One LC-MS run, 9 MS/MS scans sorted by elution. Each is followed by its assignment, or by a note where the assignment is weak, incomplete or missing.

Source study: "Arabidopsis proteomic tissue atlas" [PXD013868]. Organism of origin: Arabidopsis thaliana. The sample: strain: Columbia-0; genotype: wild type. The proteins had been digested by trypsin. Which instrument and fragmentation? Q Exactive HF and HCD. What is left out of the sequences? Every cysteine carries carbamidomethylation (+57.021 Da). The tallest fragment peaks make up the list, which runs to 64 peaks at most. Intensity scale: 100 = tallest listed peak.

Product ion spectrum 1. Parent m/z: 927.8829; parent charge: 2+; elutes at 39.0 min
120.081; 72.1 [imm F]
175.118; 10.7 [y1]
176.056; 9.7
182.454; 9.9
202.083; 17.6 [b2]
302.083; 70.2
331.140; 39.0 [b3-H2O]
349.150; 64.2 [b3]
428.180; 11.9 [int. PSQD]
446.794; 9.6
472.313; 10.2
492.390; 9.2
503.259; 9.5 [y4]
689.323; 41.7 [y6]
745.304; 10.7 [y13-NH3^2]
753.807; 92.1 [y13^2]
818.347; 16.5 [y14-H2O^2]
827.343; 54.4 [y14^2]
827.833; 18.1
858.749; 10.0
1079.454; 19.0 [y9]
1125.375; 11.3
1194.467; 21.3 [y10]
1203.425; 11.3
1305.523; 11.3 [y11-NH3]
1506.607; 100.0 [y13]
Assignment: NSFPSQDCTEGEEQAR [90%]
Modifications: only the fixed ones
Bond coverage: 7 of 15
Neutral mass: 1853.751 Da

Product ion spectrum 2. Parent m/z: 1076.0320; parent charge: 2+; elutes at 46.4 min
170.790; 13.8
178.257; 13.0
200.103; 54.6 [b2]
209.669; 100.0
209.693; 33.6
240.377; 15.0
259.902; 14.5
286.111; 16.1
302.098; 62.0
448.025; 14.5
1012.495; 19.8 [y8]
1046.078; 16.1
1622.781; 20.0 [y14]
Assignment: AQISEPELAAEHEEVKENK [60%]
Neutral mass: 2150.049 Da

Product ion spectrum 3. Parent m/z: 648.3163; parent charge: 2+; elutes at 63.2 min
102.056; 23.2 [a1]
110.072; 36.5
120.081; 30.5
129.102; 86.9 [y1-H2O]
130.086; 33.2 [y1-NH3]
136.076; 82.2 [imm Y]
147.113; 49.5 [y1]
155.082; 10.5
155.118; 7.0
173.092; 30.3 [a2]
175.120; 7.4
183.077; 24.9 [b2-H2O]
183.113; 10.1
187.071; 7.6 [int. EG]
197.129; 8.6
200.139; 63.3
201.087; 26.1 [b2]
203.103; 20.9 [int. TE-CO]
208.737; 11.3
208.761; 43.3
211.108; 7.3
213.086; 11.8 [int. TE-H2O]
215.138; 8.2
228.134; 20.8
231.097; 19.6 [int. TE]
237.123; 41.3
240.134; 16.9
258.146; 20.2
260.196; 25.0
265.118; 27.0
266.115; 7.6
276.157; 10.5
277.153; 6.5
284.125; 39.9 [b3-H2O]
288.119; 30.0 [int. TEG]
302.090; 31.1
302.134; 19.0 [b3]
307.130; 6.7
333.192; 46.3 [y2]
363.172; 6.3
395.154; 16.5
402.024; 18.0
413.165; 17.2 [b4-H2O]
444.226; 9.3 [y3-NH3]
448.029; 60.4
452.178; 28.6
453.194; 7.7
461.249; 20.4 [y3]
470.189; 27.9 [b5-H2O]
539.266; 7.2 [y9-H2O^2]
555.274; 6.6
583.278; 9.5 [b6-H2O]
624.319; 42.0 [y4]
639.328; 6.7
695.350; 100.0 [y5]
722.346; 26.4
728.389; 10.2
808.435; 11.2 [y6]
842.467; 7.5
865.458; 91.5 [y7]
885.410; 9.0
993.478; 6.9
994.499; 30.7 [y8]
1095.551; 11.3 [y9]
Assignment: EATEGIAYQWK [99%]
Modifications: none
Bond coverage: 9 of 10
Species: Arabidopsis thaliana
Neutral mass: 1294.618 Da

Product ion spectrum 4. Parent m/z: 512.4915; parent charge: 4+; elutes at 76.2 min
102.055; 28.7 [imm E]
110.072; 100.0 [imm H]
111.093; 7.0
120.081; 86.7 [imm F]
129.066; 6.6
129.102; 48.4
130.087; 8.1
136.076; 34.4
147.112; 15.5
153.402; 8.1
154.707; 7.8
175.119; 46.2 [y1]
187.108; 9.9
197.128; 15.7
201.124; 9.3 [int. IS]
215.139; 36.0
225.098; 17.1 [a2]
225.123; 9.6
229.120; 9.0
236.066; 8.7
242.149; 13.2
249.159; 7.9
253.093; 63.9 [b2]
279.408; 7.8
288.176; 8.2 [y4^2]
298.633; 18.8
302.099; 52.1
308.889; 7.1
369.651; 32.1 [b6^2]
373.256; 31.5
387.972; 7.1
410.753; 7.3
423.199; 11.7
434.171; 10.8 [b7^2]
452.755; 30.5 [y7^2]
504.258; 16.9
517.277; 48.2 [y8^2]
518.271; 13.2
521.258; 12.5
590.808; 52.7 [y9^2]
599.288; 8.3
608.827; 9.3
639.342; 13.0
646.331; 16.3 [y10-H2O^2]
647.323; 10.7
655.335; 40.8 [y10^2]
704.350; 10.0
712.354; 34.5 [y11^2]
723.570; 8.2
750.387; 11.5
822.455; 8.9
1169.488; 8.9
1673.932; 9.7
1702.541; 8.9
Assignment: DHSFHNEFEISEMLRR [99%]
Modifications: none
Bond coverage: 8 of 15
Neutral mass: 2045.937 Da

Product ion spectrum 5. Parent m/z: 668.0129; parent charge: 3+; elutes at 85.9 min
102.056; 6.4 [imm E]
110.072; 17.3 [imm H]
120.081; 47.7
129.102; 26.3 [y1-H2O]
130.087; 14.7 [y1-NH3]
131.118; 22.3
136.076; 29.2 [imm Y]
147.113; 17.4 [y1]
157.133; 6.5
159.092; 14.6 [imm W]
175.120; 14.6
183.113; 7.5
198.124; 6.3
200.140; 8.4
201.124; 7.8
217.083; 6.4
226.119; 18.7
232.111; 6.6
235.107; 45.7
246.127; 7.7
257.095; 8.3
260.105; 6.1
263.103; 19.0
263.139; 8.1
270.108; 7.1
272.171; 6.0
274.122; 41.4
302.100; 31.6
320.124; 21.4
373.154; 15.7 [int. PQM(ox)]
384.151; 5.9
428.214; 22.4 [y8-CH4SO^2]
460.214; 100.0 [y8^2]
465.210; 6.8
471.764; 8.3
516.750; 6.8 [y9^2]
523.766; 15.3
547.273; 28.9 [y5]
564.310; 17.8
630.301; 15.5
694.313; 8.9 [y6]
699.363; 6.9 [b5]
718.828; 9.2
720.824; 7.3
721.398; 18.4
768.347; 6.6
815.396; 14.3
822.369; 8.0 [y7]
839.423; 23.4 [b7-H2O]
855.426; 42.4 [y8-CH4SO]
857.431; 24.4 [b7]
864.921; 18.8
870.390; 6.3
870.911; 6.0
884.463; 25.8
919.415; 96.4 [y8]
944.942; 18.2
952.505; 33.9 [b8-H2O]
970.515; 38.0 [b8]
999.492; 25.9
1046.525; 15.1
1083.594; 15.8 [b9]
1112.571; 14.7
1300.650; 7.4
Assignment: WVLHYASLLPQM(ox)PESSK [90%]
Modifications: oxidation on M12
Bond coverage: 8 of 16
Neutral mass: 2001.017 Da

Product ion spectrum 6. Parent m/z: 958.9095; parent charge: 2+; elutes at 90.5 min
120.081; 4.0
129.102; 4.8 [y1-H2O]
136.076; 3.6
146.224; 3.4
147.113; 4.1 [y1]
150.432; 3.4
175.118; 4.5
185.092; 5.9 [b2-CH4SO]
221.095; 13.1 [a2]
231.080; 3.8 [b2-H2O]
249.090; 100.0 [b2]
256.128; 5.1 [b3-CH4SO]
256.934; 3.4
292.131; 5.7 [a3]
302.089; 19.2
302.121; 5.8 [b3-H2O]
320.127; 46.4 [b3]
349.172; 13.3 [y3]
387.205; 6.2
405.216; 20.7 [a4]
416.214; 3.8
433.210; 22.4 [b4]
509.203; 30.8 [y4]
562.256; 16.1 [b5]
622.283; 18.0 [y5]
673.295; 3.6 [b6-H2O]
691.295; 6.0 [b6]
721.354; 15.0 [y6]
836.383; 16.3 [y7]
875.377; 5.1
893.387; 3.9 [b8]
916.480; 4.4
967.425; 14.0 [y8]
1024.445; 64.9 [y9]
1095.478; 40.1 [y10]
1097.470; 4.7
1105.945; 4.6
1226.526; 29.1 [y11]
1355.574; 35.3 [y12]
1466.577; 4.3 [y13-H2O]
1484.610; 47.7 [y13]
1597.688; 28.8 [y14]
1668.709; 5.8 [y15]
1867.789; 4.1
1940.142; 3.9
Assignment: M(ox)TAIEEMAGMDVLCSDK [99%]
Modifications: oxidation on M1
Bond coverage: 14 of 16
Neutral mass: 1915.804 Da

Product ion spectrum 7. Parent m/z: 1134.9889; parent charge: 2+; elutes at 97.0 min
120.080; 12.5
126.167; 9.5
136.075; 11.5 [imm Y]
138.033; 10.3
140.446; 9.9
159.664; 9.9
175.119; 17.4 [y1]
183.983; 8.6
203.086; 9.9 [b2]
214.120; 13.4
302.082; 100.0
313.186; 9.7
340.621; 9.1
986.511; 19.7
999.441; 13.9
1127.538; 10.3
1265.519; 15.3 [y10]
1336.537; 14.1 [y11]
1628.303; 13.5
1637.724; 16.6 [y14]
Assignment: AMALNMGMLASYDQSAEYM(ox)R [90%]
Modifications: oxidation on M19
Bond coverage: 5 of 19
Neutral mass: 2267.963 Da

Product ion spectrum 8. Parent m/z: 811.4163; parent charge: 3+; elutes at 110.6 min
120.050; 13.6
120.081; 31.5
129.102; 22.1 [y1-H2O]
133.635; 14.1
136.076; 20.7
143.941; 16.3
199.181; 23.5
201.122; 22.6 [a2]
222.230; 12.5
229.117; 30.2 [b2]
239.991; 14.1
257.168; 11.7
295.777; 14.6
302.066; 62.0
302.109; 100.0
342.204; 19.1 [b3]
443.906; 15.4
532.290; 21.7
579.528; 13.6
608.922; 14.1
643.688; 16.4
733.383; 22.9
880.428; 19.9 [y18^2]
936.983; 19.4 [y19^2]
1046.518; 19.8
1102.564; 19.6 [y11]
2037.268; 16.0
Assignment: LDLSMLEAEAVASGLGAEDLGSRK [60%]
Neutral mass: 2431.227 Da

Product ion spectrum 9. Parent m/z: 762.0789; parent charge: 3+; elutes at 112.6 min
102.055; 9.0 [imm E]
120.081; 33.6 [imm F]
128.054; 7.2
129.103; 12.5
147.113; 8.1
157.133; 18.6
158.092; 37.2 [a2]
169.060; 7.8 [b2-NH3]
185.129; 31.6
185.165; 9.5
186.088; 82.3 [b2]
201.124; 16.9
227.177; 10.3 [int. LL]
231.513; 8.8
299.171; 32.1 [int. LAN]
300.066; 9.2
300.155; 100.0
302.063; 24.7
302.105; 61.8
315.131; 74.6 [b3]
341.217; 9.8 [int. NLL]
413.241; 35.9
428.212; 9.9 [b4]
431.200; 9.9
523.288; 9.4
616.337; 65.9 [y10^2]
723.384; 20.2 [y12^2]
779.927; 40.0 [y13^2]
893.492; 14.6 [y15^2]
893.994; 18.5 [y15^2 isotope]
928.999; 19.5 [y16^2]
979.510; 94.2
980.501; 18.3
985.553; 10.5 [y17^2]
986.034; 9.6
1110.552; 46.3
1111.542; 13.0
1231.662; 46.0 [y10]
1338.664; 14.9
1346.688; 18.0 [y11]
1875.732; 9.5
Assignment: NAELANLLVDPEFAKEIIER [90%]
Modifications: none
Bond coverage: 8 of 19
Species: Arabidopsis thaliana
Neutral mass: 2283.215 Da
Looks chimeric with: ALDLMGDSLEFLAK (2+), giving 147.113 y1 | 185.129 b2 | 300.155 b3 | 413.241 b4 | 979.510 y9 | 1110.552 y10 | 1338.664 y12